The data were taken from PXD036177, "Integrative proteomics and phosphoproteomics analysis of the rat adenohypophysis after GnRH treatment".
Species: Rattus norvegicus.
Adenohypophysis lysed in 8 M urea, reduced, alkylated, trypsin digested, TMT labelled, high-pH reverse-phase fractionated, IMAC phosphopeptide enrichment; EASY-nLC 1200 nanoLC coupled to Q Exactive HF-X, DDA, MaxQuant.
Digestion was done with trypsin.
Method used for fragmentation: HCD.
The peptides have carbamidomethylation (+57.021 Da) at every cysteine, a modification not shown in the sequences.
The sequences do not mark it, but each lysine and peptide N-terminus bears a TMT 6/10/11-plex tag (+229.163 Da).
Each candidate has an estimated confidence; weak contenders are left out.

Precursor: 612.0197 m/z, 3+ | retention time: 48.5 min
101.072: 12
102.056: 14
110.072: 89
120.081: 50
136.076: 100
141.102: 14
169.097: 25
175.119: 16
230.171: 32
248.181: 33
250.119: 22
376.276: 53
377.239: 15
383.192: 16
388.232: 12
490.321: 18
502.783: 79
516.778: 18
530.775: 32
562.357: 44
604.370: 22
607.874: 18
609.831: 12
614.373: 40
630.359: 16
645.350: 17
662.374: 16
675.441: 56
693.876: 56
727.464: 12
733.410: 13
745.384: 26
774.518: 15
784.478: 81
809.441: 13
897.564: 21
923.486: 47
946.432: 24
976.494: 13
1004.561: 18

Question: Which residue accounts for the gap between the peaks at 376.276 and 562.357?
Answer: The gap equals 186.081 and corresponds to tryptophan (W), which has a residue mass of 186.079.

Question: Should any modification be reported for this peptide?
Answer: No modifications to list.

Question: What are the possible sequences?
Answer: VGEFFNHVIWK (99%)

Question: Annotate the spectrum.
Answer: y1 at 376.276, y2 at 562.357, y3 at 675.441, b4 at 662.374, b5 at 809.441, b6 at 923.486, b7^2 at 530.775, imm. E at 102.056, imm. H at 110.072, imm. F at 120.081, cleaved tag at 230.171
Likely interfering peptide: FLNEQDLDELVNR (3+, m/z 611.99): y1 at 175.119, y3 at 388.232, b2 at 490.321, b3 at 604.370, y5 at 630.359, b4 at 733.410, y6 at 745.384, b6 at 976.494